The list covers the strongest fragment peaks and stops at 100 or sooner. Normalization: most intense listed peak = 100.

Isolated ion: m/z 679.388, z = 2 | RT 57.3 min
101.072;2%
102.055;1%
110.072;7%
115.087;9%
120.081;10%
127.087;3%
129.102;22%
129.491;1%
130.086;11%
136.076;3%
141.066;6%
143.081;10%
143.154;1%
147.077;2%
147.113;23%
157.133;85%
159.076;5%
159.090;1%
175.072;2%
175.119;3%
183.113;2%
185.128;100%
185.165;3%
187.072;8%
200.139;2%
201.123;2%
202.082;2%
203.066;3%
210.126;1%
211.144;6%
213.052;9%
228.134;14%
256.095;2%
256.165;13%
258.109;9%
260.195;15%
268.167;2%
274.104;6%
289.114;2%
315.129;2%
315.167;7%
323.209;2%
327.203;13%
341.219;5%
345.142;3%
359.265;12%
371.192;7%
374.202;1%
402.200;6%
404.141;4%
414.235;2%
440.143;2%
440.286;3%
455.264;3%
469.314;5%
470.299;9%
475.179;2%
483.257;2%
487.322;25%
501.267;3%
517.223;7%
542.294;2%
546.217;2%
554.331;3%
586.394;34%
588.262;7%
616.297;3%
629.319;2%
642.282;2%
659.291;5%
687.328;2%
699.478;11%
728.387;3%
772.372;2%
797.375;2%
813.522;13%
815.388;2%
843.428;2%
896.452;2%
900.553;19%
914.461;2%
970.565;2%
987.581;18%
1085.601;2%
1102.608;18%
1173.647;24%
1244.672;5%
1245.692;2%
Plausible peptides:
  LAADSSNIVQVIK - near certain
Modified residues: none; Matched intensity: 83%; Backbone bonds with an ion: 12 of 12; Neutral mass: 1356.761 Da; Residues the ladder does not order: none
Peak annotations: 101.072 (Q immonium), 115.087 (internal-AA-CO), 129.102 (y1-H2O), 130.086 (y1-NH3), 143.081 (internal-AA), 147.077 (internal-SS-CO), 147.113 (y1), 157.133 (a2), 159.076 (internal-AD-CO), 175.072 (internal-SS), 185.128 (b2), 187.072 (internal-AD), 200.139 (internal-NI-CO), 202.082 (internal-SN), 203.066 (internal-DS), 228.134 (internal-NI), 256.165 (b3), 258.109 (internal-AAD), 260.195 (y2), 274.104 (internal-ADS), 289.114 (internal-SSN), 315.167 (internal-SNI), 327.203 (internal-NIV), 341.219 (internal-IVQ), 345.142 (internal-AADS), 359.265 (y3), 371.192 (b4), 402.200 (internal-SSNI), 404.141 (internal-DSSN), 414.235 (internal-SNIV), 440.286 (internal-IVQV), 455.264 (internal-NIVQ), 469.314 (y4-H2O), 470.299 (y4-NH3), 487.322 (y4), 586.394 (y5), 642.282 (b7-NH3), 659.291 (b7), 699.478 (y6), 772.372 (b8), 813.522 (y7), 900.553 (y8), 970.565 (y9-NH3), 987.581 (y9), 1102.608 (y10), 1173.647 (y11), 1244.672 (y12)

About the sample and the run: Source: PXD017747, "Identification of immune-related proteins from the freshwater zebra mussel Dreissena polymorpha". The specimen is from Dreissena polymorpha. The sample was digested using trypsin. What were the spectra measured on? Q Exactive HF.